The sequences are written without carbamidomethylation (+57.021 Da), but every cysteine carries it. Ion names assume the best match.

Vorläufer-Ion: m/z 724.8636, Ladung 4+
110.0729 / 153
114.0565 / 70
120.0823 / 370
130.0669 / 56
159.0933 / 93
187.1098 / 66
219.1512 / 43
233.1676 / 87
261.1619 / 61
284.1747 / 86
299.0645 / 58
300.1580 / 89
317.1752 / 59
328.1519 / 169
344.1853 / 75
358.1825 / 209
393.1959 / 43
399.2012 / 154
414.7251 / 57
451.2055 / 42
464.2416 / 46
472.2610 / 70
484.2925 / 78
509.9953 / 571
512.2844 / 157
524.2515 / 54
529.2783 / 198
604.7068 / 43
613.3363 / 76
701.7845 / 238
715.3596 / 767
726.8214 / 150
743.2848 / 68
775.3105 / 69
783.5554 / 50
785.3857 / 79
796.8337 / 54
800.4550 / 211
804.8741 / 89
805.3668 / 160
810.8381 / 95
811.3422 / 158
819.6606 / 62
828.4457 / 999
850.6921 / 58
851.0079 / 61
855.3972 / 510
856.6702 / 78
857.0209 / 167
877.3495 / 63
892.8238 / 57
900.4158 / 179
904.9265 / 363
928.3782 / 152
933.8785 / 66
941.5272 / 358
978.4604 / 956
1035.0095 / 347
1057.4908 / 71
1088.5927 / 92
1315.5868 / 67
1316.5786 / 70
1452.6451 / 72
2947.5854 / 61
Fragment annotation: 399.20 -> y3 | 512.28 -> y4 | 1057.49 -> y9 | 1315.59 -> y11 | 1452.65 -> y12 | 726.82 -> y12^2+ | 804.87 -> y14^2+ | 855.40 -> y15^2+ | 904.93 -> y16^2+ | 978.46 -> y17^2+ | 1035.01 -> y18^2+ | 472.26 -> b4 | 529.28 -> b5 | 715.36 -> b6 | 358.18 -> b6^2+ | 828.45 -> b7 | 414.73 -> b7^2+ | 941.53 -> b8 | 1088.59 -> b9 | 187.11 -> int SV | 233.17 -> int LF-CO | 261.16 -> int LF | 110.07 -> immonium H | 120.08 -> immonium F | 159.09 -> immonium W
Call: RSVEGWILFVTGVHEEATEEDIHDK
How sure: 0.99
Other possibilities: none
Chemical formula: C128H194N34O43
Calculated monoisotopic mass: 2895.4039 Da
Precursor error: +7.4 ppm
Bonds covered: 13 of 24
Source protein: RNA-binding protein 8A (RBM8A, Q9Y5S9)
Measured neutral mass: 2895.425 Da
Stretches of unproven order: R1-E4, G12-V13, A17-D21, H23-K25

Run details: Sampled organism(s): Homo sapiens. MS/MS fragmentation: HCD.